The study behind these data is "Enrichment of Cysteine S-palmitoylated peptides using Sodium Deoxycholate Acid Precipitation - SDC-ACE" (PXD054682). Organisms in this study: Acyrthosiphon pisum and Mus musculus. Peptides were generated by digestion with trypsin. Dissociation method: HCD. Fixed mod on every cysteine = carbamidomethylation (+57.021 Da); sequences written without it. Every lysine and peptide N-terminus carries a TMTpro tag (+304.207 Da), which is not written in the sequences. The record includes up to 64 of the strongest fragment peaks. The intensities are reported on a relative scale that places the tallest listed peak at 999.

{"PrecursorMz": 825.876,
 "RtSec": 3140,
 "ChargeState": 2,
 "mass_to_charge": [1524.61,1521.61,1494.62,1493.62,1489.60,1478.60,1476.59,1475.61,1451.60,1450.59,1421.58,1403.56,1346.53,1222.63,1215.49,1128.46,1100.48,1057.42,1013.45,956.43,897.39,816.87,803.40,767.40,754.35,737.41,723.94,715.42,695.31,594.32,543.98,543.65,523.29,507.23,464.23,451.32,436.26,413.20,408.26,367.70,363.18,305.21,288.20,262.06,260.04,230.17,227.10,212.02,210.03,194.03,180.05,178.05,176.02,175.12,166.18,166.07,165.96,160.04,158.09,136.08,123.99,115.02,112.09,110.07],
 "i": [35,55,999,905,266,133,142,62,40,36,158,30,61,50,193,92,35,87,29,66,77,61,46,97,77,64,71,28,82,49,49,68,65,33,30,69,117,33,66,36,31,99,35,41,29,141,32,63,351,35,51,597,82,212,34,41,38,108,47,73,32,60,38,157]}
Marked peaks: 175.12 -> y1+ | 363.18 -> y3+ | 464.23 -> y4+ | 695.31 -> y7+ | 897.39 -> y9+ | 1057.42 -> y10+ | 1128.46 -> y11+ | 1215.49 -> y12+ | 436.26 -> b1+ | 523.29 -> b2+ | 594.32 -> b3+ | 754.35 -> b4+ | 956.43 -> b6+ | 1013.45 -> b7+ | 1100.48 -> b8+ | 158.09 -> y1-NH3+ | 408.26 -> a1+ | 816.87 -> prec-H2O++ | 112.09 -> immonium R-NH3 | 305.21 -> cleaved tag
Candidate: MSACAMGSSTMGR - confident
PTMs: only the fixed ones; Formula: C57[13C]7H112N18[15N]2O22S4; Theoretical neutral mass: 1649.7318 Da; Intensity explained: 22%; Cleavages seen: 10 of 12; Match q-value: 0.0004; Protein match: Lamina-associated polypeptide 2, isoforms alpha/zeta (Tmpo, Q61033); Residues: 637-649; Organism: Mus musculus; Observed mass: 1649.737 Da